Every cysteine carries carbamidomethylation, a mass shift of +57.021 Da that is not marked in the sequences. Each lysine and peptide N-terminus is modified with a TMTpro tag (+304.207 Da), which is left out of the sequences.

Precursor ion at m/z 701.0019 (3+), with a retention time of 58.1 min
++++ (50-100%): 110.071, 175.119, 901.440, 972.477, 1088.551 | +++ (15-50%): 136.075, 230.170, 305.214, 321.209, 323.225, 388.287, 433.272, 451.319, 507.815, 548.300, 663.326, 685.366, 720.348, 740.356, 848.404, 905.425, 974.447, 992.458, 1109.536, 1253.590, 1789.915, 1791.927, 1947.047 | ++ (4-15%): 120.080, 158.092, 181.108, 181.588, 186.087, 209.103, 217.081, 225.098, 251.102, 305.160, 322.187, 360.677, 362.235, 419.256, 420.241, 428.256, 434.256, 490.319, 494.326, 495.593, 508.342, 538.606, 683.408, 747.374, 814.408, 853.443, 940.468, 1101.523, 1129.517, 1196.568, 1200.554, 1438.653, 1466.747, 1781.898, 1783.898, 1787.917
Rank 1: GADDGQGSHASESYLFR
Conf.: high
Other candidates: none close
PTMs: only the fixed ones
Molecular formula: C83[13C]7H134N24[15N]2O32
Mass error: +0.3 ppm
Matched intensity: 64%
Backbone bonds with an ion: 14 of 16
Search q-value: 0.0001
Protein: NPC intracellular cholesterol transporter 1 (Npc1, O35604)
Taxon: Mus musculus
Observed mass: 2099.984 Da
Order taken from the database: S13-L15
Assigned peaks:
ion	m/z
y1+	175.119
y2+	322.187
y5+	685.366
y6+	814.408
y7+	901.440
y8+	972.477
y9+	1109.536
y10+	1196.568
y11+	1253.590
b1+	362.235
b2+	433.272
b3+	548.300
b4+	663.326
b5+	720.348
b6+	848.404
b7+	905.425
b8+	992.458
b9+	1129.517
b10+	1200.554
y1-NH3+	158.092
y2-NH3+	305.160
b8-H2O+	974.447
a9+	1101.523
internal HA-CO	181.108
internal GQ	186.087
internal HA	209.103
internal SE	217.081
internal SH	225.098
internal SY	251.102
H immonium	110.071
F immonium	120.080
Y immonium	136.075
cleaved tag	305.214

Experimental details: Sample: Mus musculus. Proteins were digested with trypsin. Spectra from Orbitrap Fusion Lumos.